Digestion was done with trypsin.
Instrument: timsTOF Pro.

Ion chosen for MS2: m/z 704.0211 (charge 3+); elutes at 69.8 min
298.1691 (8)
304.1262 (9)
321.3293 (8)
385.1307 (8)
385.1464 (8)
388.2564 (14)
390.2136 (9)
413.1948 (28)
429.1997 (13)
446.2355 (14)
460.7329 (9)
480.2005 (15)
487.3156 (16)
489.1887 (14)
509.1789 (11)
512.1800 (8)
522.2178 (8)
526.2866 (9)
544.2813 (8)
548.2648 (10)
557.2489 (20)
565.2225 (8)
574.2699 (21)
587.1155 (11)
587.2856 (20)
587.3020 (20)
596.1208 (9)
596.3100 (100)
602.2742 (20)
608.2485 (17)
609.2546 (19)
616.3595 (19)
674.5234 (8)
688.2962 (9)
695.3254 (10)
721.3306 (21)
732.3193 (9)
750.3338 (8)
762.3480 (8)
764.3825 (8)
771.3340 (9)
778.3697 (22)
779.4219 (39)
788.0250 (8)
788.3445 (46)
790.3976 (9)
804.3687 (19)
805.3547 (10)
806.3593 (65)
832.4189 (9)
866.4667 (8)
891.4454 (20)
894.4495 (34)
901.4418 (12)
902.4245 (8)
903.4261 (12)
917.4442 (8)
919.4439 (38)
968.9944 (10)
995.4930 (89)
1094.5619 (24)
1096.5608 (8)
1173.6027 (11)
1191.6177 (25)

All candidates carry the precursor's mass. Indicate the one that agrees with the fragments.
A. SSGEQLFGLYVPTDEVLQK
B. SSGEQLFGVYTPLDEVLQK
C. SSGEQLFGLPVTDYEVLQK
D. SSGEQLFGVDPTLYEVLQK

Final answer: C, SSGEQLFGLPVTDYEVLQK. Number of matched b and y ions: 9 for A, 6 for B, 13 for C and 8 for D.

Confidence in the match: firm
Marked peaks:
ion	m/z
y6^2	390.2136
QLFG internal	446.2355
y4	487.3156
b5	489.1887
TDYE internal	509.1789
y10-H2O^2	587.3020
y10^2	596.3100
b6	602.2742
y5	616.3595
b7-NH3	732.3193
a8	778.3697
y6	779.4219
b8-H2O	788.3445
b8	806.3593
y15-H2O^2	866.4667
a9	891.4454
y7	894.4495
b9-NH3	902.4245
b9	919.4439
y8	995.4930
y9	1094.5619
y10-H2O	1173.6027
y10	1191.6177